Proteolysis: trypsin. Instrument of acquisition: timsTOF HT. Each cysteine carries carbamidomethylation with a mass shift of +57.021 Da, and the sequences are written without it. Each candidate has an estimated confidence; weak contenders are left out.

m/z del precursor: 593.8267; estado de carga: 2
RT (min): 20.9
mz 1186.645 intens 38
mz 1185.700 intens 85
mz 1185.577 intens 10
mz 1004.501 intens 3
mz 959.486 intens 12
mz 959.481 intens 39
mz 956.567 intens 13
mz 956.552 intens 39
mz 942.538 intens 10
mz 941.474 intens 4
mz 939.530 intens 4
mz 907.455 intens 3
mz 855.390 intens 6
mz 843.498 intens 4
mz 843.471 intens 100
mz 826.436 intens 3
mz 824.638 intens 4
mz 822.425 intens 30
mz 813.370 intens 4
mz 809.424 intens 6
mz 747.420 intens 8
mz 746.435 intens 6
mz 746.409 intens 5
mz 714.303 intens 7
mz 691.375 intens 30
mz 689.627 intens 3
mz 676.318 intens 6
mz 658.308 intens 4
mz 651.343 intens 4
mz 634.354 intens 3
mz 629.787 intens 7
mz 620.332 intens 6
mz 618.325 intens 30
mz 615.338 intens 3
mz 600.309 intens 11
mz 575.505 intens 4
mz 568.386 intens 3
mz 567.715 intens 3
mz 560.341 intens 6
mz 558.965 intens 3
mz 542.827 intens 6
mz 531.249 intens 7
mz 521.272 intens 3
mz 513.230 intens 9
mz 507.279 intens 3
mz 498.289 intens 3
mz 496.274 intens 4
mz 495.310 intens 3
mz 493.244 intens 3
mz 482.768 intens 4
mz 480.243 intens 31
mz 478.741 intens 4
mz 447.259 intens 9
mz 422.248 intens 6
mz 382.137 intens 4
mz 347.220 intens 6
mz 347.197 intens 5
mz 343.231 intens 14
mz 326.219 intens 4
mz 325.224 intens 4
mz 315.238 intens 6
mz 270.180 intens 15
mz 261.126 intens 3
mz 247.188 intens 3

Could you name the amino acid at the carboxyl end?
Lysine, K.

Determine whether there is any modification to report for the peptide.
No, nothing to report.

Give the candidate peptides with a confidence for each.
VKHMMISNVK (99%)

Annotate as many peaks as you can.
y8+ at 959.481 | prec+ at 1186.645 | y8++ at 480.243 | y7+ at 822.425 | y6+ at 691.375 | y4+ at 447.259 | int HMMI at 513.230 | y5+ at 560.341 | b3-H2O+ at 347.220 | b7-H2O+ at 809.424 | b4+ at 496.274 | b8+ at 941.474
Probably mixed in: TKLPKPYNPK, 2+, precursor 593.36. Ions: y4+ at 521.272 | b5+ at 568.386 | y5+ at 618.325 | y7+ at 843.471 | b8+ at 942.538